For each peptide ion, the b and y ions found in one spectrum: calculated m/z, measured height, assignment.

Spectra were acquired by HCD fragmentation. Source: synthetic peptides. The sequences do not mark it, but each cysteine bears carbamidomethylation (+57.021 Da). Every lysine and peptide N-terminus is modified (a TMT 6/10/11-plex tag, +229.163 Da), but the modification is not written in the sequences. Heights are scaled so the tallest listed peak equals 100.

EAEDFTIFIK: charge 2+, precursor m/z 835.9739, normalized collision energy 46
359.213 (I=52) b1,
376.276 (I=39) y1,
430.250 (I=22) b2,
489.360 (I=14) y2,
559.292 (I=20) b3,
636.428 (I=13) y3,
674.319 (I=100) b4,
749.512 (I=3) y4,
821.388 (I=29) b5,
850.560 (I=1) y5,
922.436 (I=24) b6,
1035.520 (I=5) b7

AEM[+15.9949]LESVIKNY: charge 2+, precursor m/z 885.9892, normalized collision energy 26
301.207 (I=24) b1,
430.250 (I=34) b2,
577.285 (I=15) b3,
653.382 (I=41) y3,
690.369 (I=15) b4,
738.431 (I=100) b9²⁺,
766.466 (I=29) y4,
795.452 (I=85) b10²⁺,
819.412 (I=37) b5,
865.534 (I=15) y5,
906.444 (I=15) b6,
952.567 (I=49) y6,
1005.512 (I=17) b7,
1081.609 (I=24) y7,
1118.596 (I=27) b8,
1194.693 (I=22) y8,
1341.729 (I=15) y9,
1470.771 (I=12) y10

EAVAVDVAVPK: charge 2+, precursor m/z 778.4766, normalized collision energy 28
359.213 (I=9) b1,
376.276 (I=2) y1,
430.250 (I=10) b2,
473.328 (I=100) y2,
529.318 (I=18) b3,
572.397 (I=11) y3,
600.355 (I=15) b4,
643.434 (I=11) y4,
699.424 (I=17) b5,
742.502 (I=16) y5,
814.451 (I=25) b6,
857.529 (I=12) y6,
913.519 (I=12) b7,
956.598 (I=6) y7,
984.556 (I=17) b8,
1027.635 (I=8) y8,
1083.625 (I=31) b9,
1126.703 (I=2) y9,
1197.740 (I=3) y10